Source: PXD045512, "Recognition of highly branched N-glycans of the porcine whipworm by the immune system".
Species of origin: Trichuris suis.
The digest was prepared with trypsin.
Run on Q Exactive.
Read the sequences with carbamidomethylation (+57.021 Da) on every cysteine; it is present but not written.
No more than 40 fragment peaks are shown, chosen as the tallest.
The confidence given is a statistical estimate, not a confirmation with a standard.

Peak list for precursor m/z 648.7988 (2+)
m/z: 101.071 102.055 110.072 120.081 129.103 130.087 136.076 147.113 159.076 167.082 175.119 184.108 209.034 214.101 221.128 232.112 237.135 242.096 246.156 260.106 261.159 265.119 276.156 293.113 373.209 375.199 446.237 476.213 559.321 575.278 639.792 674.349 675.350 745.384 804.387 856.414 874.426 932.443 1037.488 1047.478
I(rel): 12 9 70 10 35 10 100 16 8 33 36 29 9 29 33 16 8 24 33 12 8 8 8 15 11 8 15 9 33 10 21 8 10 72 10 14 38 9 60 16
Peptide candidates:
- QMYEGELAEAR, confident, 99%
Mods: none
Backbone bonds with an ion: 8 of 10
Protein: Intermediate filament tail domain protein (M513_03707, A0A085NGU4)
Order not fixed by the main ion series: Q1-M2, G5-E6
Matched peaks:
a_1 101.071
immonium E 102.055
immonium Y 136.076
y_1 175.119
a_2 232.112
b_2-H2O 242.096
y_2 246.156
b_2 260.106
int(YE-CO) 265.119
int(YE) 293.113
y_3 375.199
y_4 446.237
y_5 559.321
precursor-H2O++ 639.792
y_7 745.384
y_8-H2O 856.414
y_8 874.426
y_9 1037.488